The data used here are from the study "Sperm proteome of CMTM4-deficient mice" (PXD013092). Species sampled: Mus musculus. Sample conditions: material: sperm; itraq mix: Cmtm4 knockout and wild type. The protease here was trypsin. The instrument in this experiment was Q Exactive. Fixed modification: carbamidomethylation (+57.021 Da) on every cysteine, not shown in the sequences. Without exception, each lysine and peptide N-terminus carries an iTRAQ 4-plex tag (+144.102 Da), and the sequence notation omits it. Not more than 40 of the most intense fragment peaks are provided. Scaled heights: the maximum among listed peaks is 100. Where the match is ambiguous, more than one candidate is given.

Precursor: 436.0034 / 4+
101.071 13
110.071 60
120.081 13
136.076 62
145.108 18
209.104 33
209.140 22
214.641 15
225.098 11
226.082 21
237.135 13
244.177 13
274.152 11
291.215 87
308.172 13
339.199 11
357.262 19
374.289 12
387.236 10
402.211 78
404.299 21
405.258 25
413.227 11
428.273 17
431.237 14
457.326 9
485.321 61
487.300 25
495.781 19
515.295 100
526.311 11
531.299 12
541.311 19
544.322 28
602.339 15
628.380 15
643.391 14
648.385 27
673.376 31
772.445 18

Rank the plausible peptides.
1. VIQYLAHVASSHK [99%]

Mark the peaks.
291.215 is y1 | 136.076 is imm. Y | 485.321 is b3 | 110.071 is imm. H | 209.104 is int AH | 673.376 is y5 | 648.385 is b4 | 209.140 is int HV-CO | 357.262 is b2 | 145.108 is tag ion | 772.445 is y6 | 428.273 is y2 | 214.641 is y2(2+) | 602.339 is y4 | 244.177 is b1 | 237.135 is int HV | 101.071 is imm. Q | 308.172 is int AHV | 526.311 is b8-NH3(2+) | 225.098 is int SH | 457.326 is a3

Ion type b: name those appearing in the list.
b1, b2, b3 and b4.

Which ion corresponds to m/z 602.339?
m/z: 602.339 | Ion: y4 | Description: the last 4 residues (SSHK), charge 1+